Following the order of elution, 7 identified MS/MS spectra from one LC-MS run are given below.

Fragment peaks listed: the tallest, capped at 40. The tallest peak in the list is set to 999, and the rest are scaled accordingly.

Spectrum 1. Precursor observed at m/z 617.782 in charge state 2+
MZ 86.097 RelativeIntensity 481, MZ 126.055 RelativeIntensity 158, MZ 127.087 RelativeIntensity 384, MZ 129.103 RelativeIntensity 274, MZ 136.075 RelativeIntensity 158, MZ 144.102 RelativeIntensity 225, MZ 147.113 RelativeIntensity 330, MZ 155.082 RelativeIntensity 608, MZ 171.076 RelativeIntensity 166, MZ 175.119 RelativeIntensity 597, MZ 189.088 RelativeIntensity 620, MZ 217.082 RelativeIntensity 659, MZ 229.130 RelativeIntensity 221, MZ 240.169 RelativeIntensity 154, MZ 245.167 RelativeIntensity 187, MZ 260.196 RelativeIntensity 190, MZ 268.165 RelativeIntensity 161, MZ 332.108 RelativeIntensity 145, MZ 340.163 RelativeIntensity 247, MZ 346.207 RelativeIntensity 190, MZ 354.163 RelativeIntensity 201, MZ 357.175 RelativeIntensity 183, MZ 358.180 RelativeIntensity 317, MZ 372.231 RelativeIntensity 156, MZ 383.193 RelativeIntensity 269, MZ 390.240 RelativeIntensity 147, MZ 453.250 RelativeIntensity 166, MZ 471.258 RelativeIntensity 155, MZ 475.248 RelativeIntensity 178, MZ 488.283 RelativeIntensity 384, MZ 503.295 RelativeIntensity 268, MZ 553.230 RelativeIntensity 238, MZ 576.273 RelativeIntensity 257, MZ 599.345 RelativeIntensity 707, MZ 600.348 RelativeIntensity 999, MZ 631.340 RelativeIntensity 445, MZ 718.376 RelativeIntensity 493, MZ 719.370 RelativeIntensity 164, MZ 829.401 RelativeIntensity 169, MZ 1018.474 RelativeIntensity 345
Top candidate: SEGDQSGVEAGAK (confidence 99%)
Formula: C48H79N15O23; Matched intensity: 31%; Observed mass: 1233.549 Da
Peaks accounted for: b2 217.082, a2 189.088, y8 718.376, y7 631.340, y11 1018.474, y1 147.113, y1-18 129.103, y4 346.207, int. GVEA 357.175, y5 475.248, y9-17 829.401

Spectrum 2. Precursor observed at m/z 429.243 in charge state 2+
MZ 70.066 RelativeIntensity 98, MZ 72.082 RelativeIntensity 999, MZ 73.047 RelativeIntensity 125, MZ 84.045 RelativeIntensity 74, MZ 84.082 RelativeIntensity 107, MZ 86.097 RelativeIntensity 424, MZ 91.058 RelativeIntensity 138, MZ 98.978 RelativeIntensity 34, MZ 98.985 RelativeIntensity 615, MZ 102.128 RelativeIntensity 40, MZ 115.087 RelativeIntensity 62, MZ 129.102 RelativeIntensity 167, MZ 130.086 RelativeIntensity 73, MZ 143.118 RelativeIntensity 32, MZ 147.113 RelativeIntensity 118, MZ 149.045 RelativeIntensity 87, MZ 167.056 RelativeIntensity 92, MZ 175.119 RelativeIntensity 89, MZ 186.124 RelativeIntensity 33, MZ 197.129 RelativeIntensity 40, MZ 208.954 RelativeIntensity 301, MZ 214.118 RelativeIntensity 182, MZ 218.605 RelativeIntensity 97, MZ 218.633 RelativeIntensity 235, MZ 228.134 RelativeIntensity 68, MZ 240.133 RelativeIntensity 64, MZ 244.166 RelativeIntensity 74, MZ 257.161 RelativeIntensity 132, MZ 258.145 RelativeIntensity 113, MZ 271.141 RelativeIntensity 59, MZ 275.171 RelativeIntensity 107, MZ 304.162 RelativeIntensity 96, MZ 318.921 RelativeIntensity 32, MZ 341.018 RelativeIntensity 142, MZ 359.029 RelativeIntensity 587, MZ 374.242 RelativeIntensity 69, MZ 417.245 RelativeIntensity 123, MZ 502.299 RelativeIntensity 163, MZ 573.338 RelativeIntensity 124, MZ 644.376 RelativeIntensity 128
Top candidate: GGVAAGAVQK (confidence 90%)
Formula: C36H64N12O12; Matched intensity: 43%; Observed mass: 856.471 Da
Peaks accounted for: Imm-V 72.082, b3 214.118, y1-18 129.102, y5 502.299, y2-18 257.161, y7 644.376, y6 573.338, y1 147.113, y2-17 258.145, y2 275.171, Imm-K-17 84.082, Imm-Q-17 84.045, y1-17 130.086, y3 374.242, int. GVA 228.134, int. AAGA 271.141, a3 186.124

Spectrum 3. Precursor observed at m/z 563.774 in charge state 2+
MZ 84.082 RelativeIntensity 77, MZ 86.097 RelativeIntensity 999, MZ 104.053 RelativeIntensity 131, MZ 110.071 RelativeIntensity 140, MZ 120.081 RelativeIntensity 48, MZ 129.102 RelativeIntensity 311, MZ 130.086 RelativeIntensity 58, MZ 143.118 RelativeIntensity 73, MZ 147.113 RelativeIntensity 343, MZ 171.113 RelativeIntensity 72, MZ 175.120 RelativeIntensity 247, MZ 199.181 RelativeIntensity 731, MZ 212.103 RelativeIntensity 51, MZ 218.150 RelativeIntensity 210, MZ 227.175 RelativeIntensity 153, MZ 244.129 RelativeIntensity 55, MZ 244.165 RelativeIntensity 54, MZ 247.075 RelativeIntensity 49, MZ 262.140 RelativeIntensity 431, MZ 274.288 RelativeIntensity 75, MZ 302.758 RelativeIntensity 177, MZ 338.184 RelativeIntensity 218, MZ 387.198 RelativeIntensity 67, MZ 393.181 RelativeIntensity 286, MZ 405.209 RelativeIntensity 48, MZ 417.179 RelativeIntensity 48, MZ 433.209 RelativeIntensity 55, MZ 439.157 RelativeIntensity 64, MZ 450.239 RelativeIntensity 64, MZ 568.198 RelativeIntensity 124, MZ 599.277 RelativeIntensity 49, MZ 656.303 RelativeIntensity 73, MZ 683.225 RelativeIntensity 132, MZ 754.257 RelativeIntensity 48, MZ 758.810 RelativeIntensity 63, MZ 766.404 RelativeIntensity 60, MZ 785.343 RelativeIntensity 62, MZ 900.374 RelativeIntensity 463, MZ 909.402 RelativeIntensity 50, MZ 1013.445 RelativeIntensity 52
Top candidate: LIDEGHEDAK (confidence 99%)
Formula: C47H75N13O19; Matched intensity: 63%; Observed mass: 1125.533 Da
Peaks accounted for: Imm-L/I 86.097, a2 199.181, y8 900.374, y1 147.113, y1-18 129.102, y7(2+) 393.181, y2 218.150, b2 227.175, Imm-H 110.071, Imm-K-17 84.082, y6 656.303, int. DEGH 439.157, y7 785.343, y1-17 130.086, y9 1013.445, b8 909.402, y5 599.277

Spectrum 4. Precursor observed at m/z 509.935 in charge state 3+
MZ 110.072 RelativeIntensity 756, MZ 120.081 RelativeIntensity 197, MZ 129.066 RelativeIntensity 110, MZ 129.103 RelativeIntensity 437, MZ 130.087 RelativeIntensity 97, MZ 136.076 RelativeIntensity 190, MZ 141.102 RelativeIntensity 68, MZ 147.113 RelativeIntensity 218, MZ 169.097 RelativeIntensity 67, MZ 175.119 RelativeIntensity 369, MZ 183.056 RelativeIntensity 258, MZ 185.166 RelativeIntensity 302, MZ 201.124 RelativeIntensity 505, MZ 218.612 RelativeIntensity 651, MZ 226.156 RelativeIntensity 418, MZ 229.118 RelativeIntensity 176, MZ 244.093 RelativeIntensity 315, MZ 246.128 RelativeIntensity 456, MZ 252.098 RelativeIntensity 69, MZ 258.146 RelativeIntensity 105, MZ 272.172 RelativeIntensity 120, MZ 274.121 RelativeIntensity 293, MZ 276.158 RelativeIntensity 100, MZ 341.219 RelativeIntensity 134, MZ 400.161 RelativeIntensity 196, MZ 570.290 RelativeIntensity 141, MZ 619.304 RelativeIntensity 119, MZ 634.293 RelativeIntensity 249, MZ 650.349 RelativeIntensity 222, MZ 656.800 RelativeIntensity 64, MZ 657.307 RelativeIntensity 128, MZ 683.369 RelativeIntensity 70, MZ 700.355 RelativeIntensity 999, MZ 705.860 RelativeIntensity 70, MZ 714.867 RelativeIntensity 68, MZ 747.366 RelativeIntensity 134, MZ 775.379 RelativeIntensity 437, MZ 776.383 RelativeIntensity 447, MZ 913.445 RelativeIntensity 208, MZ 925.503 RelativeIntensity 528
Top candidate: VESSSLPKPPTEEK (confidence 90%)
Formula: C66H110N16O25; Matched intensity: 34%; Observed mass: 1526.783 Da
Peaks accounted for: b7 700.355, b9 925.503, a2 201.124, y1-18 129.103, y12(2+) 650.349, y1 147.113, b2 229.118, y2-18 258.146, y2 276.158, y1-17 130.087, y13-18(2+) 705.860, y13(2+) 714.867

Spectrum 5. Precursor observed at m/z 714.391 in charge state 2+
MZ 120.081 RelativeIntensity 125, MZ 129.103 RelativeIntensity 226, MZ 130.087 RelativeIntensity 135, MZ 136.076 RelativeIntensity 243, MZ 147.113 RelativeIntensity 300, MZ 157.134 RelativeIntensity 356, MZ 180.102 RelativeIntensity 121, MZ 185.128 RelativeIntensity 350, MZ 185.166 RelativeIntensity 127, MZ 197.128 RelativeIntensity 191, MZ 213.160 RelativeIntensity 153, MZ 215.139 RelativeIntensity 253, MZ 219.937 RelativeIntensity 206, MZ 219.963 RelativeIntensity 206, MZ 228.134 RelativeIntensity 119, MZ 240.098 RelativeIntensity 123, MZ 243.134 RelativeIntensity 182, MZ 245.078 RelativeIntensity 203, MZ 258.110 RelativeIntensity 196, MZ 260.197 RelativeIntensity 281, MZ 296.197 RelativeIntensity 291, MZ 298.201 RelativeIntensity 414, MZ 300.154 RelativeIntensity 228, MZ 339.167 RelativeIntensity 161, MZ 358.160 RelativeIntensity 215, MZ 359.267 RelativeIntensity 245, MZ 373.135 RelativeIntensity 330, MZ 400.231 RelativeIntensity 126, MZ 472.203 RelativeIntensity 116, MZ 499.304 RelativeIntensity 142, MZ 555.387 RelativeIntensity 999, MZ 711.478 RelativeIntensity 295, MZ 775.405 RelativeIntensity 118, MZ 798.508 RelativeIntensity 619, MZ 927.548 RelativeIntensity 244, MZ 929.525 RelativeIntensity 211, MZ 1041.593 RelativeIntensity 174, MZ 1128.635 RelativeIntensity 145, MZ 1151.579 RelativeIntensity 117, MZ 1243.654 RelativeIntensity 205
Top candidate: IADSNESGVPVVIK (confidence 99%)
Formula: C62H106N16O22; Matched intensity: 59%; Observed mass: 1426.767 Da
Peaks accounted for: y5 555.387, y8 798.508, a2 157.134, b2 185.128, y1 147.113, y7 711.478, int. VPV 296.197, y2 260.197, y3 359.267, y9 927.548, b3 300.154, y1-18 129.103, y12 1243.654, int. VP 197.128, y10 1041.593, int. VI 213.160, y11 1128.635, y1-17 130.087, int. VI-28 185.166

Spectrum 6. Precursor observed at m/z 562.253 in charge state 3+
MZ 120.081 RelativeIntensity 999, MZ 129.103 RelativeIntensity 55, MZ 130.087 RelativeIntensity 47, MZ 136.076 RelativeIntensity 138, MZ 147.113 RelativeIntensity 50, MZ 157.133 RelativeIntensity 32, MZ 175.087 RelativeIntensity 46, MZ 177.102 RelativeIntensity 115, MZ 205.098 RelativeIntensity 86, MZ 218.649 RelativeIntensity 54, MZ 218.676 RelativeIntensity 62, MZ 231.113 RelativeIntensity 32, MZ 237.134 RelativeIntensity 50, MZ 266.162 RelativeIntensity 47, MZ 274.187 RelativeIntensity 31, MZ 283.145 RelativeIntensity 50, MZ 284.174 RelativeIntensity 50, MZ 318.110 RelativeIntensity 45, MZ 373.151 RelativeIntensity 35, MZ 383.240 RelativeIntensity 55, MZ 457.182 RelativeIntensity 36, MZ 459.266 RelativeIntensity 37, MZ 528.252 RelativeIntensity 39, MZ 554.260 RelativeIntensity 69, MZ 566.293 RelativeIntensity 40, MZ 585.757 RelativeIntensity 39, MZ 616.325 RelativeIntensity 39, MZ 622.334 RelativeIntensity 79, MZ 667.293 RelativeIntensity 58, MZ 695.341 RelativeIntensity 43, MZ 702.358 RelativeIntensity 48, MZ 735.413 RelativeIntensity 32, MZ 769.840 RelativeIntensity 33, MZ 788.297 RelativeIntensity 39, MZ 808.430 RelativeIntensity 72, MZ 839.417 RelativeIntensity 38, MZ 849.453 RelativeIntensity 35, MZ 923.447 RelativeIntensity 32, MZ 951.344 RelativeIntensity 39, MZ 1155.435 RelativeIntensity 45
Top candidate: FGFYDTDHGFDVHK (confidence 99%)
Formula: C79H101N19O23; Matched intensity: 66%; Observed mass: 1683.737 Da
Peaks accounted for: Imm-F 120.081, Imm-Y 136.076, a2 177.102, b2 205.098, y11(2+) 667.293, y1-18 129.103, y3 383.240, y1 147.113, int. VH 237.134, y2 284.174, y6 702.358, y1-17 130.087, y2-18 266.162, y9(2+) 528.252, y10(2+) 585.757, y7 839.417, int. DHGF 457.182

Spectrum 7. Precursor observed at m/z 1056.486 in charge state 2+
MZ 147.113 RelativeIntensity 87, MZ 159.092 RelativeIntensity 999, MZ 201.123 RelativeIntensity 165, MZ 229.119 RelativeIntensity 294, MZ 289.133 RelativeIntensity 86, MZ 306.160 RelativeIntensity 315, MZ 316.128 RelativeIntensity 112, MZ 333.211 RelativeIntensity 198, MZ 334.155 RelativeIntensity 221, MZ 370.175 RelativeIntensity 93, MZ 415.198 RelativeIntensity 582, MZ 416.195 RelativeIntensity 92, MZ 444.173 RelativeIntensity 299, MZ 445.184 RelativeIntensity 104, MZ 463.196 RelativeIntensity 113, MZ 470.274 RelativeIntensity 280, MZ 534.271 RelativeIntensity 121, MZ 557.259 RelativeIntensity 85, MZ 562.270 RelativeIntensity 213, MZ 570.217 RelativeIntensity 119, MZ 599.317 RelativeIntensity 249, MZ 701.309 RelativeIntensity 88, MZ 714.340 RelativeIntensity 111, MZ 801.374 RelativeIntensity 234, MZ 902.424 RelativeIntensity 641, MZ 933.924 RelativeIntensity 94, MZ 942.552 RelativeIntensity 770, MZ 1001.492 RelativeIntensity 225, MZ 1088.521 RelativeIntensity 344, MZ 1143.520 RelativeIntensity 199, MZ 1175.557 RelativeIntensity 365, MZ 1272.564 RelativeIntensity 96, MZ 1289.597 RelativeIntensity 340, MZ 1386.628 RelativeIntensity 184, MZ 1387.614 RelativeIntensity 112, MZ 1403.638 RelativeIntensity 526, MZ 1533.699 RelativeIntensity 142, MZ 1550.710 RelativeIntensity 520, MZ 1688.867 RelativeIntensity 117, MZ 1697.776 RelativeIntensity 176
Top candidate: VEWFFNNSSVTSDEHSVK (confidence 99%)
Formula: C94H134N24O32; Matched intensity: 78%; Observed mass: 2110.957 Da
Peaks accounted for: Imm-W 159.092, y8 902.424, b3 415.198, y13 1403.638, y14 1550.710, y11 1175.557, y10 1088.521, y12 1289.597, int. WF-28 306.160, b2 229.119, y4 470.274, y5 599.317, y7 801.374, y9 1001.492, int. WF 334.155, b4 562.270, y3 333.211, y13-17 1386.628, y15 1697.776, a2 201.123, a4 534.271, int. EWF 463.196, int. EW 316.128, y6 714.340, int. EWF-18 445.184, y12-17 1272.564, y16-17(2+) 933.924, y1 147.113

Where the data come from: Species: Drosophila melanogaster. Sample conditions: material: flight muscle. Cleaved with trypsin. Acquisition: HCD on Q Exactive HF.